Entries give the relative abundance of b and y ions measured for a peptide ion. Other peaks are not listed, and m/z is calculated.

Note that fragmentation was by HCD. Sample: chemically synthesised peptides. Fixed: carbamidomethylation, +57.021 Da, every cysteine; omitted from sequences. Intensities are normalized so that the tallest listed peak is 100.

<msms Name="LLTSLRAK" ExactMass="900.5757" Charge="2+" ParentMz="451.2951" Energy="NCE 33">
<data>
<pt mz="147.1128" intensity="3" label="y1"/>
<pt mz="227.1754" intensity="12" label="b2"/>
<pt mz="338.2110" intensity="6" label="y6(2+)"/>
<pt mz="374.2510" intensity="3" label="y3"/>
<pt mz="394.7531" intensity="4" label="y7(2+)"/>
<pt mz="487.3351" intensity="6" label="y4"/>
<pt mz="574.3671" intensity="22" label="y5"/>
<pt mz="675.4148" intensity="100" label="y6"/>
<pt mz="788.4988" intensity="18" label="y7"/>
</data>
</msms>

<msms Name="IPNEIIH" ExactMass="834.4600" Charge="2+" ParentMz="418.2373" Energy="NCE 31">
<data>
<pt mz="156.0768" intensity="90" label="y1"/>
<pt mz="211.1441" intensity="4" label="b2"/>
<pt mz="269.1608" intensity="41" label="y2"/>
<pt mz="361.6952" intensity="100" label="y6(2+)"/>
<pt mz="382.2449" intensity="11" label="y3"/>
<pt mz="454.2296" intensity="56" label="b4"/>
<pt mz="511.2875" intensity="17" label="y4"/>
<pt mz="567.3137" intensity="16" label="b5"/>
<pt mz="625.3304" intensity="52" label="y5"/>
<pt mz="722.3832" intensity="27" label="y6"/>
</data>
</msms>

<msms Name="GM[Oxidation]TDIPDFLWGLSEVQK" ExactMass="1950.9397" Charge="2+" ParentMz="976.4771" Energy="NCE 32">
<data>
<pt mz="147.1128" intensity="3" label="y1"/>
<pt mz="205.0641" intensity="40" label="b2"/>
<pt mz="275.1714" intensity="6" label="y2"/>
<pt mz="306.1118" intensity="10" label="b3"/>
<pt mz="374.2398" intensity="7" label="y3"/>
<pt mz="421.1388" intensity="38" label="b4"/>
<pt mz="503.2824" intensity="6" label="y4"/>
<pt mz="534.2228" intensity="17" label="b5"/>
<pt mz="590.3144" intensity="20" label="y5"/>
<pt mz="703.3985" intensity="7" label="y6"/>
<pt mz="709.8694" intensity="5" label="y12(2+)"/>
<pt mz="760.4199" intensity="36" label="y7"/>
<pt mz="766.4114" intensity="1" label="y13(2+)"/>
<pt mz="893.3710" intensity="3" label="b8"/>
<pt mz="946.4993" intensity="28" label="y8"/>
<pt mz="1059.5834" intensity="10" label="y9"/>
<pt mz="1206.6517" intensity="11" label="y10"/>
<pt mz="1321.6787" intensity="5" label="y11"/>
<pt mz="1418.7314" intensity="100" label="y12"/>
<pt mz="1531.8156" intensity="4" label="y13"/>
<pt mz="1646.8424" intensity="2" label="y14"/>
<pt mz="1747.8901" intensity="2" label="y15"/>
</data>
</msms>